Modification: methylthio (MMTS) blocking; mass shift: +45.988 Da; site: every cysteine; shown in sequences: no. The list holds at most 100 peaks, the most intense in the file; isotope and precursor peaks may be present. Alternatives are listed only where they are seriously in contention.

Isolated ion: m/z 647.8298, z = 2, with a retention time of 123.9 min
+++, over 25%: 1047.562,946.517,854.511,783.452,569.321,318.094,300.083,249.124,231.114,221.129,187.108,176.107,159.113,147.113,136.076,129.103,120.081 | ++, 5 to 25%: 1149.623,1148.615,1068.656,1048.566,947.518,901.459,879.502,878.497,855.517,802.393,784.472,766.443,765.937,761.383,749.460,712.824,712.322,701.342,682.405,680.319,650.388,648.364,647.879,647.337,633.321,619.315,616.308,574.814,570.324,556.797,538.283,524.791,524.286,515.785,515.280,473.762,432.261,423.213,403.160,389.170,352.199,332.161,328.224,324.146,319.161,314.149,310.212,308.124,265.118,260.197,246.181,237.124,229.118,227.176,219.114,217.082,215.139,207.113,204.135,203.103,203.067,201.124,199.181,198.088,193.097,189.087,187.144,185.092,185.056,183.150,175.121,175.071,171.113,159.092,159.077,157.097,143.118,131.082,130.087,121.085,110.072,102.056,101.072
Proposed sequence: DSDVEVYNIIK 0.99
Precursor error: -0.2 ppm
Bond coverage: 7 of 10
Source protein: Serine hydroxymethyltransferase, cytosolic (SHMT1, P34896)
Protein positions: 28-38
Organism: Homo sapiens
Observed mass: 1293.645 Da
Residues whose order the peaks leave open: D1-S2, Y7-I9
Assigned peaks: Y immonium (136.08), y1 (147.11), b3 (318.09), y1-H2O (129.10), b3-H2O (300.08), y1-NH3 (130.09), y7 (878.50), a2 (175.07), y6 (749.46), b2-H2O (185.06), y5 (650.39), y7 13C (879.50), b2 (203.07), y2 (260.20), E immonium (102.06), y9-NH3++ (538.28)

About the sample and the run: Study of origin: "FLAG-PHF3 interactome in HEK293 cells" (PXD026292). Sample: Homo sapiens. Conditions of this sample: strain: HEK293T; material: cells (anti-FLAG immunoprecipitate); treatment: empty vector control; time: 48 h after transfection; extract: glycine eluate, trypsin digest. Digest: trypsin. The measurements used Q Exactive as the mass spectrometer and HCD for fragmentation.